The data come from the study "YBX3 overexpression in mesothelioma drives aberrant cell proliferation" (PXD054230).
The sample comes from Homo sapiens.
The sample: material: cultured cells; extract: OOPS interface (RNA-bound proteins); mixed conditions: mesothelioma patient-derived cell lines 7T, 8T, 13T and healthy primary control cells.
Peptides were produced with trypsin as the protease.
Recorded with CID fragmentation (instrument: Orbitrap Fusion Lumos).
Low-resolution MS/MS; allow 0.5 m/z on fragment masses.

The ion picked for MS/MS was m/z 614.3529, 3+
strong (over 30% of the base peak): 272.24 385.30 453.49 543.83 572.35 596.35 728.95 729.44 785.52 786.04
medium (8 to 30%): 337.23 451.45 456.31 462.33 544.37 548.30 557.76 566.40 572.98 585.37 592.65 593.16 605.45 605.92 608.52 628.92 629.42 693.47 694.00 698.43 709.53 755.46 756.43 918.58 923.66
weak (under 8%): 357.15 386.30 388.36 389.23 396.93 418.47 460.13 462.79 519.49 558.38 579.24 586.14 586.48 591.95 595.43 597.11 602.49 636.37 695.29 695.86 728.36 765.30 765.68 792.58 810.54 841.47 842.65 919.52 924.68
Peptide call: [TMTpro]-AGYLTLYGIEALPR (confidence 99%)
Formula: C80[13C]7H138N18[15N]2O23
Error: -2.7 ppm
Matched intensity: 52%
Cleavages seen: 10 of 13
Source protein: Prostacyclin synthase (PTGIS, Q16647)
Organism: Homo sapiens
Assigned peaks: y2 (272.24), y3 (385.30), y4 (456.31), y5 (585.37), y6 (698.43), y7 (755.46), y8 (918.58), b3 (596.35), b4 (709.53), b5 (810.54), b6 (923.66), b7++ (543.83), b8++ (572.35), b9++ (628.92), b10++ (693.47), b11++ (728.95), b12++ (785.52), b5-H2O (792.58), prec-H2O+++ (608.52), y3 13C (386.30), y7 13C (756.43), y8 13C (919.52), b6 13C (924.68)